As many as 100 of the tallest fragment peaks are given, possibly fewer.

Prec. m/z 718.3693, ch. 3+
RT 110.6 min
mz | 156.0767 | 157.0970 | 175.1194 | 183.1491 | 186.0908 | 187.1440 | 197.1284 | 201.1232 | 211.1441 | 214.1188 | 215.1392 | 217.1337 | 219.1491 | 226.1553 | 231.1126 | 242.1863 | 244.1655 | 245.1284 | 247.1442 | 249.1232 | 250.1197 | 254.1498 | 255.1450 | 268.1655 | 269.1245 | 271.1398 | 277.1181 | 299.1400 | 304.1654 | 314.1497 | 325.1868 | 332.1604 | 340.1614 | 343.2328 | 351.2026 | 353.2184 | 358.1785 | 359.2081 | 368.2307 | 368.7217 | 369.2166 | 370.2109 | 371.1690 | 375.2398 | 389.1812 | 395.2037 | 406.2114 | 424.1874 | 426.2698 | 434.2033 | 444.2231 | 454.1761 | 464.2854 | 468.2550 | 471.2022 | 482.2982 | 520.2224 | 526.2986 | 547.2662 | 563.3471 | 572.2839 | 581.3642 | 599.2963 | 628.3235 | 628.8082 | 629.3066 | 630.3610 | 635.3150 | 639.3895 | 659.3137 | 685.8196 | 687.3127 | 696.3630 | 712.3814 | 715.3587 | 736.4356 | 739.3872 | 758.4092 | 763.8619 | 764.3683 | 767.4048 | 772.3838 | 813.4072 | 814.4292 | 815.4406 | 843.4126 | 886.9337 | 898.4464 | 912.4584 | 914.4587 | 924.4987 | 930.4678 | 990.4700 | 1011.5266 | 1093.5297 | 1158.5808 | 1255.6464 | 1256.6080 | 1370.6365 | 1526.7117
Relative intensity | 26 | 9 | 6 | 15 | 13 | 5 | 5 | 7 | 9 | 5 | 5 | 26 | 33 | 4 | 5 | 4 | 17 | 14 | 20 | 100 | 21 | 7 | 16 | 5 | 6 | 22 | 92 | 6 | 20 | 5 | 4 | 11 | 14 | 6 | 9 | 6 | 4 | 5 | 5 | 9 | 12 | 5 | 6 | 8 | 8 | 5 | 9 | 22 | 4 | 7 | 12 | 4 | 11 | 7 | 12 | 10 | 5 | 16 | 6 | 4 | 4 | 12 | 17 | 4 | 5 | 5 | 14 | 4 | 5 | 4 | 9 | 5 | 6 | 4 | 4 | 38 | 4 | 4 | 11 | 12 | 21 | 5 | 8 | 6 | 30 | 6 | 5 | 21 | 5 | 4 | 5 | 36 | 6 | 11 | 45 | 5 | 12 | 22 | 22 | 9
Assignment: ADIKPGNAMPFSGMPIGTIVH (confidence 0.99)
Monoisotopic mass: 2152.0809 Da; Precursor mass error: +2.4 ppm; Bond coverage: 10 of 20; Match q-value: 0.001; Source protein: Large ribosomal subunit protein uL2 (rplB, Q5LW59); Location: 122-142; Specificity: one end was not made by the enzyme; Order taken from the database: A1-N7, P10-F11, G13-M14, P15-I16, G17-T18
Annotation:
y1 156.0767
b5-H2O++ 254.1498
y2 255.1450
y3 368.2307
y7++ 368.7217
y5 526.2986
y12++ 628.3235
b7 696.3630
y7 736.4356
b8 767.4048
b9 898.4464
y9 924.4987
y10 1011.5266
y12 1255.6464

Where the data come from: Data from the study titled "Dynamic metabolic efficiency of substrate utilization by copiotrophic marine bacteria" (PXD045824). The study's record names Alteromonas macleodii and Ruegeria pomeroyi DSS-3. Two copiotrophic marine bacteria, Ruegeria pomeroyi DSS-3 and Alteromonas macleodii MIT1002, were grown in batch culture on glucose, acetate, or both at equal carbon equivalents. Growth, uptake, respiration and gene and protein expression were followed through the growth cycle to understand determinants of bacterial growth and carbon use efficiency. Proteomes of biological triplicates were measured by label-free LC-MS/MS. Conditions of this sample: strain: DSS-3; material: cells; medium: acetate. The proteins had been digested by trypsin. Instrument of acquisition: Orbitrap Fusion.